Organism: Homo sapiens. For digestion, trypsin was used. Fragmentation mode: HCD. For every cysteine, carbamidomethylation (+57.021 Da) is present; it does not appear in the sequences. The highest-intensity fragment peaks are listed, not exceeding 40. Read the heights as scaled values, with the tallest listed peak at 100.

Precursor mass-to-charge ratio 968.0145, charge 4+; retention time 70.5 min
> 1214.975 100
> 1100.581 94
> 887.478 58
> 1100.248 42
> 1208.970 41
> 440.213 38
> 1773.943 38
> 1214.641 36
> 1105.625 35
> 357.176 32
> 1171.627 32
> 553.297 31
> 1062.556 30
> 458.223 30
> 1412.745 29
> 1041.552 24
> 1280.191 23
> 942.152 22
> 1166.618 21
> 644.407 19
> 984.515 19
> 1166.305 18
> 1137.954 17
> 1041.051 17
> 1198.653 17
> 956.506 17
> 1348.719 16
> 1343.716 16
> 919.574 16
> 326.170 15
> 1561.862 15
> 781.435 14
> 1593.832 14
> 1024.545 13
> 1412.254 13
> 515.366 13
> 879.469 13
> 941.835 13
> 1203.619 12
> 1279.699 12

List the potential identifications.
NIETIINTFHQYSVKLGHPDTLNQGEFKELVRK 99%

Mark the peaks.
515.37 [y4], 644.41 [y5 +E], 919.57 [y7 +FK], 1105.63 [y9 +GE], 1561.86 [y13], 781.44 [y13^2], 1773.94 [y15 +PD], 887.48 [y15^2], 984.52 [y17^2 +GH], 1041.05 [y18^2 +L], 1279.70 [y22^2], 1343.72 [y23^2 +Q], 1412.25 [y24^2 +H], 941.84 [y24^3], 1024.55 [y26^3 +TF], 1062.56 [y27^3 +N], 1100.25 [y28^3 +I], 1137.95 [y29^3 +I], 1171.63 [y30^3 +T], 1214.64 [y31^3 +E], 357.18 [b3 +NIE], 458.22 [b4 +T], 879.47 [b23^3], 440.21 [b4-H2O], 553.30 [b5-H2O], 1041.55 [y18^2 iso1], 1100.58 [y28^3 iso1], 1214.98 [y31^3 iso1], 1280.19 [y22^2 iso1], 1412.75 [y24^2 iso1]